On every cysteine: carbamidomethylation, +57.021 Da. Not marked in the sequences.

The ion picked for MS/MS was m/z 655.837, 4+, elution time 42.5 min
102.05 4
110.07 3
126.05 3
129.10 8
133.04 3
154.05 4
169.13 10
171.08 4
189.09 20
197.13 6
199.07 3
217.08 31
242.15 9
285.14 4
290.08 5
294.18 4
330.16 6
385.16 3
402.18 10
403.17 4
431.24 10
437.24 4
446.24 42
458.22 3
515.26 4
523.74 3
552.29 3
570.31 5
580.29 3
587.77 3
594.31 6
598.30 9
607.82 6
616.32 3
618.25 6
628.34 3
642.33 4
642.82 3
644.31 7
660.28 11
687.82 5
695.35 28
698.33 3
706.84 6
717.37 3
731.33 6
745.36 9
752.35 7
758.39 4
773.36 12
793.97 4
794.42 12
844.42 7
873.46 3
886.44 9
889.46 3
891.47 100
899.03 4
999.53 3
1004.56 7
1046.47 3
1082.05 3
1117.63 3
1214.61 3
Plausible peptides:
1. SEIQCIIKNQCELLPVTYHFK (99%)
Modified residues: only the fixed ones
Calculated mass: 2619.3189 Da
Precursor neutral mass: 2619.319 Da
Order not fixed by the main ion series: S1-E2, K8-Q10, F20-K21
Explained peaks:
| m/z | ion |
|---|---|
| 294.18 | y(2) |
| 431.24 | y(3) |
| 594.31 | y(4) |
| 695.35 | y(5) |
| 794.42 | y(6) |
| 891.47 | y(7) |
| 446.24 | y(7)++ |
| 1004.56 | y(8) |
| 1117.63 | y(9) |
| 1082.05 | y(17)++ |
| 217.08 | b(2) |
| 330.16 | b(3) |
| 458.22 | b(4) |
| 618.25 | b(5) |
| 731.33 | b(6) |
| 844.42 | b(7) |
| 1214.61 | b(10) |
| 607.82 | b(10)++ |
| 687.82 | b(11)++ |
| 752.35 | b(12)++ |
| 129.10 | y(1)-H2O |
| 873.46 | y(7)-H2O |
| 437.24 | y(7)-H2O++ |
| 199.07 | b(2)-H2O |
| 189.09 | a(2) |
| 169.13 | int(PV-CO) |
| 197.13 | int(PV) |
| 242.15 | int(IQ) |
| 285.14 | int(HF) |
| 290.08 | int(CE) |
| 385.16 | int(CEL-H2O) |
| 402.18 | int(IQC) |
| 403.17 | int(CEL) |
| 515.26 | int(IQCI) |
| 598.30 | int(PVTYH) |
| 745.36 | int(PVTYHF) |
| 102.05 | immonium E |
| 110.07 | immonium H |
| 133.04 | immonium C(cam) |

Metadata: Conditions of this sample: run type: standard; material: synthetic tryptic peptide pool. MS2 spectra: HCD, acquired on Orbitrap Fusion ETD. Material: synthetic peptides.